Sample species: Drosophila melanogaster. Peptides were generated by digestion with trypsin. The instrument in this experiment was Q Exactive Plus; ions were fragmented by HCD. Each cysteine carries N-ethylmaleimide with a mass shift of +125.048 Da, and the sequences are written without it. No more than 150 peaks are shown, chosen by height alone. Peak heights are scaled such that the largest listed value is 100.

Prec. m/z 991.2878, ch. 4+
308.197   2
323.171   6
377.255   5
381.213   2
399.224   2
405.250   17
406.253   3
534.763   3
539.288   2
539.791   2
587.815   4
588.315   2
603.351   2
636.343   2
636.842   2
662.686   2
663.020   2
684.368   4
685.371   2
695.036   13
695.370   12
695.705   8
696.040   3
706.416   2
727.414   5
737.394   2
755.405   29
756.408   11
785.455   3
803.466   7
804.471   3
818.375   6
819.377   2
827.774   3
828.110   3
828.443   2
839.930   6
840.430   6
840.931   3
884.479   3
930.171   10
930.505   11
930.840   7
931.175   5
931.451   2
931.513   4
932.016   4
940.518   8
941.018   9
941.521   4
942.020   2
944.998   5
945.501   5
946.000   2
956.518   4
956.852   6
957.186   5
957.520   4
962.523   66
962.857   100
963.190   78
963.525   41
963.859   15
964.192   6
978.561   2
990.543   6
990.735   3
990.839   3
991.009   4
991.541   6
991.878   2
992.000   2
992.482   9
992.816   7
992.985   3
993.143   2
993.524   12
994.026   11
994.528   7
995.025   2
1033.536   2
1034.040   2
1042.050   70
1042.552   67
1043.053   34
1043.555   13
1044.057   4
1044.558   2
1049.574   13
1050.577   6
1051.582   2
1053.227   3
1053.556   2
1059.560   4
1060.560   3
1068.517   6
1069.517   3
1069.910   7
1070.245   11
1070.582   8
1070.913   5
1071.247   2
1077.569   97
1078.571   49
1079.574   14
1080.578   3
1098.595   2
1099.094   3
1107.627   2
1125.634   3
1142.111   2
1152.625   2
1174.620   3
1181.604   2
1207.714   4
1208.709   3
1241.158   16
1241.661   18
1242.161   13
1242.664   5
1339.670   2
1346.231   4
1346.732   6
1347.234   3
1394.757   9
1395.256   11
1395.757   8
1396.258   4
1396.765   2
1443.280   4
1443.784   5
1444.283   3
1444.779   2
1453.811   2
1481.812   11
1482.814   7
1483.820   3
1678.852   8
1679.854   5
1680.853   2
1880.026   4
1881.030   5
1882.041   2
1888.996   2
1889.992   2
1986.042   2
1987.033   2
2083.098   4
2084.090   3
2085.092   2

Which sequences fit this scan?
EVRDAIAPPQPPPLPTSLPPPIPELSALHLSNQNAER, confident, 99%

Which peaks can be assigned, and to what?
308.20 -> int(PPL) | 323.17 -> int(PPQ) | 399.22 -> int(LPTS) | 405.25 -> int(PPPL) | 406.25 -> int(PPPL) isotope | 534.76 -> y9++ | 539.29 -> b10++ | 539.79 -> b10++ isotope | 587.82 -> b11++ | 588.32 -> b11++ isotope | 603.35 -> int(PPPLPT) | 636.34 -> b12++ | 636.84 -> b12++ isotope | 662.69 -> y18+++ | 663.02 -> y18+++ isotope | 684.37 -> b6 | 685.37 -> b6 isotope | 695.04 -> y19+++ | 695.37 -> y19+++ isotope | 695.71 -> y19+++ 2nd isotope | 696.04 -> y19+++ 3rd isotope | 727.41 -> a7 | 737.39 -> b7-H2O | 755.41 -> b7 | 756.41 -> b7 isotope | 818.38 -> y7 | 819.38 -> y7 isotope | 827.77 -> y23+++ | 828.11 -> y23+++ isotope | 828.44 -> y23+++ 2nd isotope | 839.93 -> y15++ | 840.43 -> y15++ isotope | 840.93 -> y15++ 2nd isotope | 930.17 -> y26+++ | 930.51 -> y26+++ isotope | 930.84 -> y26+++ 2nd isotope | 931.18 -> y26+++ 3rd isotope | 931.45 -> y8 | 940.52 -> b18++ | 941.02 -> b18++ isotope | 941.52 -> b18++ 2nd isotope | 942.02 -> b18++ 3rd isotope | 945.00 -> y17++ | 945.50 -> y17++ isotope | 946.00 -> y17++ 2nd isotope | 962.52 -> y27+++ | 962.86 -> y27+++ isotope | 963.19 -> y27+++ 2nd isotope | 963.53 -> y27+++ 3rd isotope | 993.52 -> y18++ | 994.03 -> y18++ isotope | 994.53 -> y18++ 2nd isotope | 995.03 -> y18++ 3rd isotope | 1033.54 -> y19-NH3++ | 1034.04 -> y19-NH3++ isotope | 1042.05 -> y19++ | 1042.55 -> y19++ isotope | 1043.05 -> y19++ 2nd isotope | 1043.56 -> y19++ 3rd isotope | 1049.57 -> a10 | 1050.58 -> a10 isotope | 1051.58 -> a10 2nd isotope | 1059.56 -> b10-H2O | 1060.56 -> b10-H2O isotope | 1068.52 -> y9 | 1069.52 -> y9 isotope | 1069.91 -> y30+++ | 1070.25 -> y30+++ isotope | 1070.58 -> y30+++ 2nd isotope | 1070.91 -> y30+++ 3rd isotope | 1077.57 -> b10 | 1078.57 -> b10 isotope | 1079.57 -> b10 2nd isotope | 1080.58 -> b10 3rd isotope | 1098.60 -> y20++ | 1099.09 -> y20++ isotope | 1142.11 -> y21++ | 1174.62 -> b11 | 1181.60 -> y10 | 1241.16 -> y23++ | 1241.66 -> y23++ isotope | 1242.16 -> y23++ 2nd isotope | 1242.66 -> y23++ 3rd isotope | 1339.67 -> y12 | 1346.23 -> y25++ | 1346.73 -> y25++ isotope | 1347.23 -> y25++ 2nd isotope | 1394.76 -> y26++ | 1395.26 -> y26++ isotope | 1395.76 -> y26++ 2nd isotope | 1396.26 -> y26++ 3rd isotope | 1443.28 -> y27++ | 1443.78 -> y27++ isotope | 1444.28 -> y27++ 2nd isotope | 1444.78 -> y27++ 3rd isotope | 1453.81 -> a14 | 1481.81 -> b14 | 1482.81 -> b14 isotope | 1483.82 -> b14 2nd isotope | 1678.85 -> y15 | 1679.85 -> y15 isotope | 1680.85 -> y15 2nd isotope | 1880.03 -> b18 | 1881.03 -> b18 isotope | 1882.04 -> b18 2nd isotope | 1889.00 -> y17 | 1889.99 -> y17 isotope | 1986.04 -> y18 | 1987.03 -> y18 isotope | 2083.10 -> y19 | 2084.09 -> y19 isotope | 2085.09 -> y19 2nd isotope